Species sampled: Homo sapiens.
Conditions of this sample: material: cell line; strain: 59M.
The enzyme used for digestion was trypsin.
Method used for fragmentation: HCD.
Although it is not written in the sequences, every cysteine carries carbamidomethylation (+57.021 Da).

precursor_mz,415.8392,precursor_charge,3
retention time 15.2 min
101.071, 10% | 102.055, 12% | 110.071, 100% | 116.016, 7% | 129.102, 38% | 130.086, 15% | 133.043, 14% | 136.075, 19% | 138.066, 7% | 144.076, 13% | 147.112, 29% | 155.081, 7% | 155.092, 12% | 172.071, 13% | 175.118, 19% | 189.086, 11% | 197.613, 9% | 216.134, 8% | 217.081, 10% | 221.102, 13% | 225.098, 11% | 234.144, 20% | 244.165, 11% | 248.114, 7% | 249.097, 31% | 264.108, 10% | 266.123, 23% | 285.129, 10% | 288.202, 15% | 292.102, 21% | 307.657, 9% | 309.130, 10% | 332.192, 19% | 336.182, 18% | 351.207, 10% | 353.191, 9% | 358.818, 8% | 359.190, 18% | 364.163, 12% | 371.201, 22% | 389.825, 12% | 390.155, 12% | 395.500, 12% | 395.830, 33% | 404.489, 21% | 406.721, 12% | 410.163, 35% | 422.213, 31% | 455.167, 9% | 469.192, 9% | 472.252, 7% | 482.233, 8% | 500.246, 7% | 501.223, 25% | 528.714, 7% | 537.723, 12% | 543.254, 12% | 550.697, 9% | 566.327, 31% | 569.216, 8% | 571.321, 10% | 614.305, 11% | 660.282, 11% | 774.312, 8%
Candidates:
1) [Carbamyl]-QHYNCEHSK (confidence 99%)
Modified residues: carbamylation on the N-terminus | Formula: C50H72N18O18S | Matched intensity: 46% | Protein match: Serpin H1 (SERPINH1, P50454) | Location: 152-160 | Protein's organism: Homo sapiens
Interpreted peaks:
147.11: y(1)
234.14: y(2)
371.20: y(3)
500.25: y(4)
660.28: y(5)
774.31: y(6)
469.19: y(7)++
537.72: y(8)++
358.82: y(8)+++
172.07: b(1)
309.13: b(2)
129.10: y(1)-H2O
130.09: y(1)-NH3
216.13: y(2)-H2O
353.19: y(3)-H2O
482.23: y(4)-H2O
528.71: y(8)-H2O++
292.10: b(2)-NH3
455.17: b(3)-NH3
144.08: a(1)
410.16: precursor-NH3+++
101.07: Q immonium
102.06: E immonium
110.07: H immonium
133.04: C(cam) immonium
136.08: Y immonium